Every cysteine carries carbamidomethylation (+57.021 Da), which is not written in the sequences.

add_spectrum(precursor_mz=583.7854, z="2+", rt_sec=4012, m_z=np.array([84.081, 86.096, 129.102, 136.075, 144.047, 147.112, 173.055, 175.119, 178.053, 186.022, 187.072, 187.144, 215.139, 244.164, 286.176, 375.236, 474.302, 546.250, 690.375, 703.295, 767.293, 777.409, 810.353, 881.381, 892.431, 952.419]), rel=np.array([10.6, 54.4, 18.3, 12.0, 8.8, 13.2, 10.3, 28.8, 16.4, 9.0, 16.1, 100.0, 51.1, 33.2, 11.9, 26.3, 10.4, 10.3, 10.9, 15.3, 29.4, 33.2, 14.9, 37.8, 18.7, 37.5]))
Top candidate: TLAATYCNPR [0.99]
Modifications: only the fixed ones
Theoretical neutral mass: 1165.5550 Da
Precursor error: +1.1 ppm
Bonds covered: 5 of 9
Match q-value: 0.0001
From protein: DNA-directed RNA polymerase subunit (rpoa-1, G5ED21)
Position in protein: 879-888
Taxon: Caenorhabditis elegans
Explained peaks: 86.10 is imm(L/I); 136.08 is imm(Y); 175.12 is y1; 187.14 is a2; 215.14 is b2; 286.18 is b3; 546.25 is y4; 810.35 is y6; 881.38 is y7; 952.42 is y8

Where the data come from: Species of origin: Caenorhabditis elegans. Sample details: material: whole animals, neuronal proteins labelled by TurboID; genotype: pkc-1(nj3) loss of function; pan-neuronal TurboID; time: young adult; extract: streptavidin-enriched proteins, total peptides. Proteolysis: trypsin. Instrument: Q Exactive HF, HCD.